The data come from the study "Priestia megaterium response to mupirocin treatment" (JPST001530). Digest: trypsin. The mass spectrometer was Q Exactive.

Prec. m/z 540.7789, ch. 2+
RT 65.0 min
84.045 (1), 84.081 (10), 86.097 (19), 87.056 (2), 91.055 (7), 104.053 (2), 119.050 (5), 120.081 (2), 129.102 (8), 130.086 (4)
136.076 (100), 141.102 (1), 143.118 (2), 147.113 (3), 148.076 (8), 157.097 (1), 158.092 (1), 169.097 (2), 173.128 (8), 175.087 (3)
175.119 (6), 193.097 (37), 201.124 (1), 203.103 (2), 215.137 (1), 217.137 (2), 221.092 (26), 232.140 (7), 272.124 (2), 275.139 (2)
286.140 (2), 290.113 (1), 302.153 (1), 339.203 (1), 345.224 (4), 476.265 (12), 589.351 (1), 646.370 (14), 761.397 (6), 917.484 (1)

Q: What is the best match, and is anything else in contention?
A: YGVDGIMIGR (confidence 99%)

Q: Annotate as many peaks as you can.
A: 175.119 (y(1)), 232.140 (y(2)), 345.224 (y(3)), 476.265 (y(4)), 589.351 (y(5)), 646.370 (y(6)), 761.397 (y(7)), 917.484 (y(9)), 221.092 (b(2)), 158.092 (y(1)-NH3), 302.153 (b(3)-H2O), 193.097 (a(2)), 129.102 (GV-CO internal), 157.097 (GV internal), 272.124 (GVD internal), 286.140 (DGI internal), 86.097 (immonium L/I), 104.053 (immonium M), 136.076 (immonium Y)

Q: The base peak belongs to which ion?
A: The signal at m/z 136.076 corresponds to immonium Y, namely the immonium ion of tyrosine.

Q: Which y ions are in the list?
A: y1, y2, y3, y4, y5, y6, y7 and y9.

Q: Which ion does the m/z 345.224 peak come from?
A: At m/z 345.224: y(3), corresponding to the last 3 residues (IGR), charge 1+.

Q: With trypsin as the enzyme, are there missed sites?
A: Zero missed sites.